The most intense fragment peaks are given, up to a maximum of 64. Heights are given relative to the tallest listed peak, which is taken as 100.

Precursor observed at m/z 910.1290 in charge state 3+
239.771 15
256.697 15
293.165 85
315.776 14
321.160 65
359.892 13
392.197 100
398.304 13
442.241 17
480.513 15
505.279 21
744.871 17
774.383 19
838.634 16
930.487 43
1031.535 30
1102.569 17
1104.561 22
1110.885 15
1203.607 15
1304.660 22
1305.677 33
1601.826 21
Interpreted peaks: 293.165 a2; 321.160 b2; 392.197 b3; 442.241 y4; 505.279 b4; 774.383 b7-H2O; 930.487 y8; 1031.535 y9; 1102.569 y10; 1203.607 y11; 1304.660 y12; 1601.826 y15
Match: [Delta:H(2)C(2)]-FFALEGTFTSPTVTTATPFMIHTGK
How sure: 40%
Alternatives: something unlisted, 60%

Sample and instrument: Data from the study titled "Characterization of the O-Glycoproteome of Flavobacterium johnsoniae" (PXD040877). Sample origin: Flavobacterium johnsoniae UW101. Sample details: strain: UW101; extract: SDS-PAGE gel bands, trypsin digest. Enzymatic digestion was performed using trypsin. The measurements were made on Orbitrap Fusion Lumos.